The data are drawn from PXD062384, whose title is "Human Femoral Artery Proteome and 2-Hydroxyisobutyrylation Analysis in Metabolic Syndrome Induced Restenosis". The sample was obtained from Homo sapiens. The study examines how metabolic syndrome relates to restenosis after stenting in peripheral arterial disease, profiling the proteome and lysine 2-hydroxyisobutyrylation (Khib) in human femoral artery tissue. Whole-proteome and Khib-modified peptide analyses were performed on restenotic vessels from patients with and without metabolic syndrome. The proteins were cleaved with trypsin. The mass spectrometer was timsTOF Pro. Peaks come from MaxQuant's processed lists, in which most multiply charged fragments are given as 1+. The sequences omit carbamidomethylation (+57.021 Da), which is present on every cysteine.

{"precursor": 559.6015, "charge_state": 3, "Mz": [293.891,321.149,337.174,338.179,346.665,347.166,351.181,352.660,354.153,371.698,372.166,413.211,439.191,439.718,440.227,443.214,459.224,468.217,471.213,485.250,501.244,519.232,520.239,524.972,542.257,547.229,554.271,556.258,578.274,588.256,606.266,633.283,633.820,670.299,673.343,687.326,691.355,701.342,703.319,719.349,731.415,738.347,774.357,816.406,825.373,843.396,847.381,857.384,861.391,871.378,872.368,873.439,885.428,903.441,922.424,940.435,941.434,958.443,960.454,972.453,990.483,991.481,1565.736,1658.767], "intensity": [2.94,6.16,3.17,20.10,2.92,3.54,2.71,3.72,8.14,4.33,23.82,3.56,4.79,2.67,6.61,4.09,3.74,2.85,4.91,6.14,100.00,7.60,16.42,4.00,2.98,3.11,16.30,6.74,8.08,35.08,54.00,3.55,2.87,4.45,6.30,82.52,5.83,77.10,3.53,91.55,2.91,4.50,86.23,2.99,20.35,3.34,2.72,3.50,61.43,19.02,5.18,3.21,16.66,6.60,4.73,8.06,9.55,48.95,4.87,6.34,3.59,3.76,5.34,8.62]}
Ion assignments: {"y2": 338.179, "y3": 501.244, "y4": 687.326, "y5": 774.357, "y6": 861.391, "y7": 958.443, "b3": 372.166, "b4": 519.232, "b5": 606.266, "b6": 719.349, "b7": 816.406, "b8": 903.441, "b9": 990.483, "b11²⁺": 670.299, "y7-H2O": 940.435, "y7-NH3²⁺": 471.213, "b3-H2O": 354.153, "b5-H2O": 588.256, "b6-H2O": 701.342, "b8-H2O": 885.428, "b8-H2O²⁺": 443.214, "b9-H2O": 972.453, "a5": 578.274, "a6": 691.355, "int(HFSL)": 485.250, "y7-H2O isotope": 941.434, "b9 isotope": 991.481}
Interpretation: SFHFSLPSSWYYR
Estimated confidence: very high, 99%
Modifications: none; Molecular formula: C82H105N19O20; Theoretical neutral mass: 1675.7783 Da; Precursor error: +2.6 ppm; Explained intensity: 79%; Bond coverage: 9 of 12; Protein: Isoform 1 of Complement decay-accelerating factor (CD55, P08174-2); Position in protein: 388-400; Organism: Homo sapiens; Neutral mass: 1675.783 Da; Order taken from the database: S1-H3, Y12-R13